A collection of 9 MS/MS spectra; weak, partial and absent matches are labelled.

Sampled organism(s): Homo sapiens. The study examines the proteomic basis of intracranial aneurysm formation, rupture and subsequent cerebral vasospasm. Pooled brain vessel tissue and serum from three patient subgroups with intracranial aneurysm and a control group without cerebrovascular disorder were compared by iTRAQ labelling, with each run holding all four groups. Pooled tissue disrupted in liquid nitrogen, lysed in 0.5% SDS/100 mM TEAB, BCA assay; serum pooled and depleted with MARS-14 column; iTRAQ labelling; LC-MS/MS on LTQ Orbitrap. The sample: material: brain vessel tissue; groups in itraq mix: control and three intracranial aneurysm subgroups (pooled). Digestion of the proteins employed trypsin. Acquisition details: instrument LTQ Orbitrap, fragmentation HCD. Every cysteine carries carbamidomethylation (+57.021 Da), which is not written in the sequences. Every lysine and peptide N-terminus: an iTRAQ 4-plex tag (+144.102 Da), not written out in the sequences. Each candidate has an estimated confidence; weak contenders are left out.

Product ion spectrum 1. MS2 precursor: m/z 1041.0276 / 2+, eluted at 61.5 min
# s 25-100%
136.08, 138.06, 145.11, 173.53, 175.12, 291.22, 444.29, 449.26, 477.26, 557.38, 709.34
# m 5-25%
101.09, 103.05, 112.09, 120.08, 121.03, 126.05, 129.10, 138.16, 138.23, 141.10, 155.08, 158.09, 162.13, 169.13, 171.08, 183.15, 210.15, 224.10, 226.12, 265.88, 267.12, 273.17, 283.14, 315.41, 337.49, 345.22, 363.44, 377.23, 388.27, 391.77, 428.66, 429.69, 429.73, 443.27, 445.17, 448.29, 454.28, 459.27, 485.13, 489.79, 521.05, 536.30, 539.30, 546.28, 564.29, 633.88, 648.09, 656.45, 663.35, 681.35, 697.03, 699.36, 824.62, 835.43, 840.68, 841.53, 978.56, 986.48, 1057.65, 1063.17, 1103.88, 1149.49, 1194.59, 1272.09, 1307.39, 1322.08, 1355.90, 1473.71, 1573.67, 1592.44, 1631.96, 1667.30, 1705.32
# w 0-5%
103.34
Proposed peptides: {"QGFSYQCPQGQVIVAVR": "very likely, 90%"}
Precursor mass error: -11.5 ppm | Protein match: Dermatopontin (DPT, Q07507) | Protein's organism: Homo sapiens | Order taken from the database: G2-F3, Y5-Q9, G10-Q11, A15-V16
Peak identities: 175.12 -> y1, 345.22 -> y3, 444.29 -> y4, 557.38 -> y5, 656.45 -> y6, 841.53 -> y8, 273.17 -> b1, 477.26 -> b3, 564.29 -> b4, 158.09 -> y1-NH3, 546.28 -> b4-H2O, 709.34 -> b5-H2O, 449.26 -> a3, 536.30 -> a4, 283.14 -> PQG internal, 112.09 -> imm R-NH3, 120.08 -> imm F, 136.08 -> imm Y, 145.11 -> tag ion

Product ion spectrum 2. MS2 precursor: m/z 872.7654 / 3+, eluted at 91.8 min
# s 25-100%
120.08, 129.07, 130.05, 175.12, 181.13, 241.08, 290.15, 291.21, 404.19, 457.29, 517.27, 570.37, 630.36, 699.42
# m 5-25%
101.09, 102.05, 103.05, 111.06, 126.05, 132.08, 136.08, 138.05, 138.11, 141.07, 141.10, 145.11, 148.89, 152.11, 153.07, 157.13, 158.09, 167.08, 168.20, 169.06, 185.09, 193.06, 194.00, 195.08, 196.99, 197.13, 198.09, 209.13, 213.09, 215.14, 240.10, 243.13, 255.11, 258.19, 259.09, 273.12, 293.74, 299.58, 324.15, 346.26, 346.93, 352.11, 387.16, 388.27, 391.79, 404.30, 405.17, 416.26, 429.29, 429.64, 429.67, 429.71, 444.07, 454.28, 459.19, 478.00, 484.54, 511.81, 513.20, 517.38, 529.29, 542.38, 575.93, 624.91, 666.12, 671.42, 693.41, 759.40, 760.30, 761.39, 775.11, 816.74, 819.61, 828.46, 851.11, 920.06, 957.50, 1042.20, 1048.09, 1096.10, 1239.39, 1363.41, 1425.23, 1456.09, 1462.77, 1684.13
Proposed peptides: {"IAQLEEELEEEQGNTELINDR": "near certain, 99%"}
Precursor mass error: +2.3 ppm | Protein match: Myosin-9 (MYH9, P35579) | Protein's organism: Homo sapiens | Order taken from the database: A2-Q3, L8-T15
Peak identities: 175.12 -> y1, 290.15 -> y2, 404.19 -> y3, 517.27 -> y4, 630.36 -> y5, 759.40 -> y6, 258.19 -> b1, 457.29 -> b3, 570.37 -> b4, 699.42 -> b5, 828.46 -> b6, 957.50 -> b7, 158.09 -> y1-NH3, 273.12 -> y2-NH3, 387.16 -> y3-NH3, 429.29 -> a3, 542.38 -> a4, 671.42 -> a5, 102.05 -> imm E, 145.11 -> tag ion

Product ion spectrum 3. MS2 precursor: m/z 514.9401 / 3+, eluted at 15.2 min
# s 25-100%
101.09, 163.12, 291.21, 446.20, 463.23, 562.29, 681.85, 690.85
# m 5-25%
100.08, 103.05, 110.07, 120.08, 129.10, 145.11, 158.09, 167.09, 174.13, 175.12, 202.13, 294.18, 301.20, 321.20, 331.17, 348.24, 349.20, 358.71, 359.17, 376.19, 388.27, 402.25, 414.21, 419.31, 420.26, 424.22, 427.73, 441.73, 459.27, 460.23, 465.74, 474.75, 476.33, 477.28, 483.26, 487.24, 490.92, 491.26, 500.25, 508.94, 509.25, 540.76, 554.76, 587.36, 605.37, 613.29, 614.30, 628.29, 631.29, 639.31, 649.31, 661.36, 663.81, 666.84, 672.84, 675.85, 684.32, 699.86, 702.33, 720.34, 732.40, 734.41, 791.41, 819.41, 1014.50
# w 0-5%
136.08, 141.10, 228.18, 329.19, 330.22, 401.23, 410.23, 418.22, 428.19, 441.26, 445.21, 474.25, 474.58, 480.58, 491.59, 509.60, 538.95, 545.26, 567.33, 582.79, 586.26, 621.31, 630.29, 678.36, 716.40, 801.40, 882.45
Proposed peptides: {"AFYSDVIAEDLR": "long shot, 35%", "anything else": "likely, 65%"}
Peak identities: 175.12 -> y1, 716.40 -> y6, 358.71 -> y6++, 465.74 -> y8++, 509.25 -> y9++, 158.09 -> y1-NH3, 500.25 -> y9-H2O++, 508.94 -> p-H2O+++, 120.08 -> imm F, 136.08 -> imm Y, 145.11 -> tag ion

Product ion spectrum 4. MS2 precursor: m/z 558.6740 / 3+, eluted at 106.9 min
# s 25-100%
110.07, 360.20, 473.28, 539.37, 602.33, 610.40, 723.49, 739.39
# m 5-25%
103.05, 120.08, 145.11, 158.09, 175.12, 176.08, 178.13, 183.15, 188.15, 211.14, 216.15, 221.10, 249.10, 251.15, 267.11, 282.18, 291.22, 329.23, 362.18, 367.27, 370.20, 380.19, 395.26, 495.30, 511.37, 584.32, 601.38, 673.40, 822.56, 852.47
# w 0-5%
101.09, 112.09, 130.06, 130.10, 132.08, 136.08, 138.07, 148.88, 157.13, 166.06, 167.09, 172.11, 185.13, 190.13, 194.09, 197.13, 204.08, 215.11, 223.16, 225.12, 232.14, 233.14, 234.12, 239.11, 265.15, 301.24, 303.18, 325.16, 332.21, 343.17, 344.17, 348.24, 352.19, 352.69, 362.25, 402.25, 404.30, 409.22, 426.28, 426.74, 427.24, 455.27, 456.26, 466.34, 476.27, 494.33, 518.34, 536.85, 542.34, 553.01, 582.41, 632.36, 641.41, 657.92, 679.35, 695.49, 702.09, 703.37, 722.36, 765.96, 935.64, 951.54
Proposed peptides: {"ALPLALVLHELGAGR": "near certain, 99%"}
Precursor mass error: -6.5 ppm | Protein match: Thymidine phosphorylase (TYMP, P19971) | Protein's organism: Homo sapiens | Order taken from the database: none
Peak identities: 175.12 -> y1, 232.14 -> y2, 303.18 -> y3, 360.20 -> y4, 473.28 -> y5, 602.33 -> y6, 739.39 -> y7, 370.20 -> y7++, 852.47 -> y8, 426.74 -> y8++, 951.54 -> y9, 476.27 -> y9++, 673.40 -> y13++, 216.15 -> b1, 329.23 -> b2, 426.28 -> b3, 539.37 -> b4, 610.40 -> b5, 723.49 -> b6, 822.56 -> b7, 935.64 -> b8, 536.85 -> b9++, 601.38 -> b10++, 657.92 -> b11++, 158.09 -> y1-NH3, 215.11 -> y2-NH3, 343.17 -> y4-NH3, 456.26 -> y5-NH3, 584.32 -> y6-H2O, 722.36 -> y7-NH3, 188.15 -> a1, 301.24 -> a2, 511.37 -> a4, 582.41 -> a5, 695.49 -> a6, 553.01 -> p-NH3+++, 157.13 -> LA-CO internal, 183.15 -> LP-CO internal, 185.13 -> LA internal, 211.14 -> LP internal, 223.16 -> LH-CO internal, 239.11 -> HE-CO internal, 249.10 -> HE-H2O internal, 251.15 -> LH internal, 267.11 -> HE internal, 282.18 -> PLA internal, 362.18 -> LHE-H2O internal, 380.19 -> LHE internal, 395.26 -> LPLA internal, 494.33 -> PLALV internal, 110.07 -> imm H, 112.09 -> imm R-NH3, 145.11 -> tag ion

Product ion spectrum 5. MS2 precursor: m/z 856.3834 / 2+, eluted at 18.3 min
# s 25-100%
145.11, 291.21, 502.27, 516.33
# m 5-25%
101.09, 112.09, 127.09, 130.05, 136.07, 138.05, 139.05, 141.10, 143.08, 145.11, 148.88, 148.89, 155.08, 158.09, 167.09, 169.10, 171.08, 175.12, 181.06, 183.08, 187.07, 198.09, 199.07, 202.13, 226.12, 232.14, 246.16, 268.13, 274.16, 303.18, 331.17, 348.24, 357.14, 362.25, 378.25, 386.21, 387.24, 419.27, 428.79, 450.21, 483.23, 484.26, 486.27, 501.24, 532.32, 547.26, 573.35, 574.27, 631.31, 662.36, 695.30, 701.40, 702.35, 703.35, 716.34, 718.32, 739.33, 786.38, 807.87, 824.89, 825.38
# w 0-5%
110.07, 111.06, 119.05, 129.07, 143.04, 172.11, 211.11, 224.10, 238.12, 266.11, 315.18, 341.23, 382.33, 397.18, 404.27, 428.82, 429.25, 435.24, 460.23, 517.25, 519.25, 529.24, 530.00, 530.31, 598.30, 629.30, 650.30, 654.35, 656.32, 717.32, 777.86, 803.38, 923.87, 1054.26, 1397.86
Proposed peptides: {"ELDEATESNEAM[Oxidation]GR": "near certain, 99%"}
Precursor mass error: +2.0 ppm | Protein match: Myosin-11 (MYH11, P35749) | Protein's organism: Homo sapiens | Order taken from the database: E7-E10, A11-M12
Peak identities: 175.12 -> y1, 232.14 -> y2, 450.21 -> y4, 274.16 -> b1, 387.24 -> b2, 502.27 -> b3, 631.31 -> b4, 702.35 -> b5, 803.38 -> b6, 158.09 -> y1-NH3, 315.18 -> y3-CH4SO, 386.21 -> y4-CH4SO, 716.34 -> y7-CH4SO, 484.26 -> b3-H2O, 246.16 -> a1, 112.09 -> imm R-NH3

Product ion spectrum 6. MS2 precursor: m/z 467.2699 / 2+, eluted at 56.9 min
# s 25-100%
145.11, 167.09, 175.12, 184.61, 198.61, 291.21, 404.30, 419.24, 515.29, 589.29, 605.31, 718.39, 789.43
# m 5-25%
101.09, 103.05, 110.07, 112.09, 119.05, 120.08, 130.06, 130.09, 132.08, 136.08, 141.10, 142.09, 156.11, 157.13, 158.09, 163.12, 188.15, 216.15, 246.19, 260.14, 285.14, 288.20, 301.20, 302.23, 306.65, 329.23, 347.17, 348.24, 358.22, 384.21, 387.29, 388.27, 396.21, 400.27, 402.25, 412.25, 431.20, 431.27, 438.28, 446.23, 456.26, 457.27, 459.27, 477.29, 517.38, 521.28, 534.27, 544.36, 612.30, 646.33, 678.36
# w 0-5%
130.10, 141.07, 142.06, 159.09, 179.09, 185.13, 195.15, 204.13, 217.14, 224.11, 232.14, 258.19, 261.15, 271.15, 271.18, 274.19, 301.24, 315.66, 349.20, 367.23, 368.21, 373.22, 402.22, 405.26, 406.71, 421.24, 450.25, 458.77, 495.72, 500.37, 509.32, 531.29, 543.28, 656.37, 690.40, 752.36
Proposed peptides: {"AIADMLR": "near certain, 99%"}
Precursor mass error: +1.8 ppm | Protein match: Talin-1 (TLN1, Q9Y490) | Protein's organism: Homo sapiens | Order taken from the database: none
Peak identities: 175.12 -> y1, 288.20 -> y2, 419.24 -> y3, 534.27 -> y4, 605.31 -> y5, 718.39 -> y6, 216.15 -> b1, 329.23 -> b2, 400.27 -> b3, 515.29 -> b4, 646.33 -> b5, 158.09 -> y1-NH3, 271.18 -> y2-NH3, 402.22 -> y3-NH3, 188.15 -> a1, 301.24 -> a2, 431.20 -> IADM internal, 112.09 -> imm R-NH3, 145.11 -> tag ion

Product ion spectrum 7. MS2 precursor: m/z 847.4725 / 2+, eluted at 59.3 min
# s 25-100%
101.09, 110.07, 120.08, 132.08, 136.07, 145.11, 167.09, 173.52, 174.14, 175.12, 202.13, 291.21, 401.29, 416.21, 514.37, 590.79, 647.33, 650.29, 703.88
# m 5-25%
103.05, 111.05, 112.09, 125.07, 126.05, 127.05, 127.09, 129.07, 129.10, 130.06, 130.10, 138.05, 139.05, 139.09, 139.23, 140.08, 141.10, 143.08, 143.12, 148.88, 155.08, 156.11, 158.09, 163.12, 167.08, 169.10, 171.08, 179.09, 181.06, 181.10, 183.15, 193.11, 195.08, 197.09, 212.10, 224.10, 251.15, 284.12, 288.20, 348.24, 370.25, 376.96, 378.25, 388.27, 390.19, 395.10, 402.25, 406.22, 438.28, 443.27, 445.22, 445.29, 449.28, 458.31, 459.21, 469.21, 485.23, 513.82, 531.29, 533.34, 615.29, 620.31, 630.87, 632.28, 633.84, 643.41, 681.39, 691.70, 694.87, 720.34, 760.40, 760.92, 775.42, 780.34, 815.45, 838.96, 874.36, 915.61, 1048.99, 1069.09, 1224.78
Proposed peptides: {"GMTSEEKEILIR": "near certain, 99%"}
Precursor mass error: -1.1 ppm | Protein match: Periostin (POSTN, Q15063) | Protein's organism: Homo sapiens | Order taken from the database: S4-E5
Peak identities: 175.12 -> y1, 288.20 -> y2, 401.29 -> y3, 514.37 -> y4, 643.41 -> y5, 915.61 -> y6, 458.31 -> y6++, 630.87 -> y9++, 681.39 -> y10++, 202.13 -> b1, 650.29 -> b5, 590.79 -> b8++, 647.33 -> b9++, 703.88 -> b10++, 158.09 -> y1-NH3, 513.82 -> y7-H2O++, 416.21 -> b3-H2O, 632.28 -> b5-H2O, 694.87 -> b10-H2O++, 174.14 -> a1, 406.22 -> a3, 838.96 -> p-NH3++, 112.09 -> imm R-NH3, 145.11 -> tag ion

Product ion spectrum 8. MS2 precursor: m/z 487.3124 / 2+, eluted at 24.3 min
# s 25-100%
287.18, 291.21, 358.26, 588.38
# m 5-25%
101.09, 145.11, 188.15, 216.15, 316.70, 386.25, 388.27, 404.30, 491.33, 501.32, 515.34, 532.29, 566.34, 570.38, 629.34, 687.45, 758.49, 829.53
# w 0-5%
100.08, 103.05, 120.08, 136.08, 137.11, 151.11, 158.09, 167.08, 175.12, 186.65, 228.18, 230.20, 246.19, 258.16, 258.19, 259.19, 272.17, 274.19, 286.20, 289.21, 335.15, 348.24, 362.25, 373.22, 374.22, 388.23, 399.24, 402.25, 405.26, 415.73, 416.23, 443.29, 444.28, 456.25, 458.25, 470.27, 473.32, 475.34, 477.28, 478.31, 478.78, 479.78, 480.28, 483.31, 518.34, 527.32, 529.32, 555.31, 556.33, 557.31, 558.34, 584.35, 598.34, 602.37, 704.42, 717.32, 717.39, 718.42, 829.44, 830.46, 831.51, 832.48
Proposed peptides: {"AAVPSIK": "very likely, 90%"}
Precursor mass error: -11.2 ppm | Protein match: Phosphoglycerate kinase 1 (PGK1, P00558) | Protein's organism: Homo sapiens | Order taken from the database: none
Peak identities: 291.21 -> y1, 404.30 -> y2, 491.33 -> y3, 588.38 -> y4, 687.45 -> y5, 758.49 -> y6, 216.15 -> b1, 287.18 -> b2, 386.25 -> b3, 483.31 -> b4, 274.19 -> y1-NH3, 473.32 -> y3-H2O, 570.38 -> y4-H2O, 188.15 -> a1, 259.19 -> a2, 358.26 -> a3, 478.31 -> p-H2O++, 145.11 -> tag ion

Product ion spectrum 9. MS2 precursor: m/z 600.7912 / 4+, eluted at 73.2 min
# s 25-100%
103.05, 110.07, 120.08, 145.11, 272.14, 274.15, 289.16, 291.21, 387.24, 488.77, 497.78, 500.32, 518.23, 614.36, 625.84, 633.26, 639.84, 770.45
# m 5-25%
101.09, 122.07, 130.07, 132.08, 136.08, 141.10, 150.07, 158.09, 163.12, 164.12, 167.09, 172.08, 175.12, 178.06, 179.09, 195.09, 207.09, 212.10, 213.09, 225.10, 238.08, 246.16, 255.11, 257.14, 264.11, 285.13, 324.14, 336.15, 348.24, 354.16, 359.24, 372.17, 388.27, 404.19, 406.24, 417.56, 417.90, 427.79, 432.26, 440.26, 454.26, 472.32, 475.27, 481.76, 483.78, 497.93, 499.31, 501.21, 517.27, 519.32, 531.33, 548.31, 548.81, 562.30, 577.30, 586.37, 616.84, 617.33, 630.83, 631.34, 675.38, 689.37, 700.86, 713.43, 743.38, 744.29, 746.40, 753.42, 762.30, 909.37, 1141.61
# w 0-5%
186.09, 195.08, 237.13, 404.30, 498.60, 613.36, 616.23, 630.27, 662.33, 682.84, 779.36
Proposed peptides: {"EIINVGHSFHVNFEDNDNR": "near certain, 99%"}
Precursor mass error: -0.8 ppm | Protein match: Carbonic anhydrase 1 (CA1, P00915) | Protein's organism: Homo sapiens | Order taken from the database: none
Peak identities: 175.12 -> y1, 289.16 -> y2, 404.19 -> y3, 518.23 -> y4, 633.26 -> y5, 762.30 -> y6, 909.37 -> y7, 630.27 -> y10++, 274.15 -> b1, 387.24 -> b2, 500.32 -> b3, 614.36 -> b4, 713.43 -> b5, 770.45 -> b6, 454.26 -> b7++, 497.78 -> b8++, 1141.61 -> b9, 639.84 -> b10++, 689.37 -> b11++, 746.40 -> b12++, 497.93 -> b12+++, 158.09 -> y1-NH3, 272.14 -> y2-NH3, 501.21 -> y4-NH3, 616.23 -> y5-NH3, 744.29 -> y6-H2O, 753.42 -> b6-NH3, 488.77 -> b8-H2O++, 562.30 -> b9-H2O++, 630.83 -> b10-H2O++, 246.16 -> a1, 359.24 -> a2, 472.32 -> a3, 586.37 -> a4, 167.09 -> GH-CO internal, 195.09 -> GH internal, 207.09 -> HS-H2O internal, 225.10 -> HS internal, 237.13 -> HV internal, 257.14 -> FH-CO internal, 285.13 -> FH internal, 354.16 -> HSF-H2O internal, 372.17 -> HSF internal, 110.07 -> imm H, 120.08 -> imm F, 145.11 -> tag ion, 631.34 -> b10-H2O++ isotope